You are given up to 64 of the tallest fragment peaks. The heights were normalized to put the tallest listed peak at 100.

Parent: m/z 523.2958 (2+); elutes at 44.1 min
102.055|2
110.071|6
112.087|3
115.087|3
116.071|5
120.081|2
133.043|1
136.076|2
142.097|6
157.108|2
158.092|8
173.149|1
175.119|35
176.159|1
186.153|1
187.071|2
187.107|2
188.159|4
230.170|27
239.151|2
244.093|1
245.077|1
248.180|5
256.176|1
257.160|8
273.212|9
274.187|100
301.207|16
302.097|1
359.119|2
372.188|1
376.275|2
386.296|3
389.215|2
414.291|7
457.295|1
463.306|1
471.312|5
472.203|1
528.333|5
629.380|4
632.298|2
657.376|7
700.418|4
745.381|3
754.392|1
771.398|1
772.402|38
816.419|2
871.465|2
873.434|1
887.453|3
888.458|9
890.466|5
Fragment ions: 175.119 = y1, 274.187 = y2, 389.215 = y3, 632.298 = y6, 745.381 = y7, 301.207 = b1, 414.291 = b2, 471.312 = b3, 528.333 = b4, 657.376 = b5, 772.402 = b6, 871.465 = b7, 157.108 = y1-H2O, 158.092 = y1-NH3, 256.176 = y2-H2O, 257.160 = y2-NH3, 372.188 = y3-NH3, 754.392 = b6-H2O, 273.212 = a1, 386.296 = a2, 629.380 = a5, 187.071 = int(GE), 244.093 = int(GGE), 245.077 = int(ED), 302.097 = int(GED), 359.119 = int(GGED), 102.055 = imm. E, 112.087 = imm. R-NH3, 230.170 = tag ion
Suggested sequence: (+229.16)-ALGGEDVR, 0.99
Elemental formula: C41[13C]4H77N12[15N]O15
Theoretical neutral mass: 1044.5767 Da
Bond coverage: 7 of 7
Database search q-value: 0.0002
Species: Bos taurus
Precursor neutral mass: 1044.577 Da
Order not shown by the fragments: none

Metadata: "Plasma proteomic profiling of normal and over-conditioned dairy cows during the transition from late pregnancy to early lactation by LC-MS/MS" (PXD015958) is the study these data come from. Origin (species): Bos taurus. Proteins were subjected to digestion with trypsin. The instrument was Q Exactive Plus.